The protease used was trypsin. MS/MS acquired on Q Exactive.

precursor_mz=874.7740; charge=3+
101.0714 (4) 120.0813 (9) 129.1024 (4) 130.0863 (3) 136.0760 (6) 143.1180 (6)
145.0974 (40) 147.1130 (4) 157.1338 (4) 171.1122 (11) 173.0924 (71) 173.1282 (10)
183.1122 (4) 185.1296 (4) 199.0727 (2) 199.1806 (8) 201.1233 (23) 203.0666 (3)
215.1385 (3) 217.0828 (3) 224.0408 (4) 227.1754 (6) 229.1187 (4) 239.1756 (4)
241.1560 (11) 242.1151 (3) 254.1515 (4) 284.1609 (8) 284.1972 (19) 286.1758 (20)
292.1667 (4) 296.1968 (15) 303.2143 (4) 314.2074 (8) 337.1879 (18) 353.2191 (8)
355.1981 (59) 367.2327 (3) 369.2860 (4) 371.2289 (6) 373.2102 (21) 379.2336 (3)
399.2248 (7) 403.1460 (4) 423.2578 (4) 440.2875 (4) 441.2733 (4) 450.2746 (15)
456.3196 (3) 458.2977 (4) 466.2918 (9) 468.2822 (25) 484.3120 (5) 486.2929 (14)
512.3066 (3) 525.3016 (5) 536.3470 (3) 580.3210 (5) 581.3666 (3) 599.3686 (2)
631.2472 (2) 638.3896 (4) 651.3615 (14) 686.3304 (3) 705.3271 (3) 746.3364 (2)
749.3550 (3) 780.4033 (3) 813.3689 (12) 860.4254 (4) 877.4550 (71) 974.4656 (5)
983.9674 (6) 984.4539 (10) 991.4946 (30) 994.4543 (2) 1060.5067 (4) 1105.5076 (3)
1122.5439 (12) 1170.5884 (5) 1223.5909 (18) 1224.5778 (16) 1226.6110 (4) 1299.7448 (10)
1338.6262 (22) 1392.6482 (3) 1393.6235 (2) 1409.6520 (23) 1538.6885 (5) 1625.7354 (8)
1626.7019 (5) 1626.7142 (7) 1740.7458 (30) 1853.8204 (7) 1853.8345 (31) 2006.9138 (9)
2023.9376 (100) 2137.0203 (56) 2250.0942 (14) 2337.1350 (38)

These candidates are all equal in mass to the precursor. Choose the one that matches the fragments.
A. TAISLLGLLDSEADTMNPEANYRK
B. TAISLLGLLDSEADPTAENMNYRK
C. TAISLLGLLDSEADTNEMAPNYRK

TAISLLGLLDSEADTMNPEANYRK, choice A.

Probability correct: 0.99
Matched peaks:
129.1024: y1-H2O
130.0863: y1-NH3
136.0760: immonium Y
143.1180: LG-CO internal
145.0974: a2
147.1130: y1
157.1338: AI-CO internal
171.1122: LG internal
173.0924: b2
173.1282: IS-CO internal
183.1122: IS-H2O internal
185.1296: AI internal
199.0727: SE-H2O internal
199.1806: LL-CO internal
201.1233: IS internal
203.0666: DS internal
217.0828: SE internal
227.1754: LL internal
229.1187: LD internal
284.1972: LLG internal
286.1758: b3
296.1968: ISL-H2O internal
303.2143: y2
314.2074: ISL internal
355.1981: b4-H2O
371.2289: SLLG internal
373.2102: b4
399.2248: GLLD internal
403.1460: DSEA internal
458.2977: a5
468.2822: b5-H2O
486.2929: b5
580.3210: y4
581.3666: b6-H2O
599.3686: b6
638.3896: b7-H2O
651.3615: y5
705.3271: y12²⁺
780.4033: y6
813.3689: y14²⁺
860.4254: y7-NH3
877.4550: y7
974.4656: y8-NH3
983.9674: y17²⁺
991.4946: y8
1060.5067: y19-NH3²⁺
1105.5076: y9-NH3
1122.5439: y9
1223.5909: y10
1338.6262: y11
1409.6520: y12
1538.6885: y13
1625.7354: y14
1740.7458: y15
1853.8345: y16
2006.9138: y18-NH3
2023.9376: y18
2137.0203: y19
2250.0942: y20
2337.1350: y21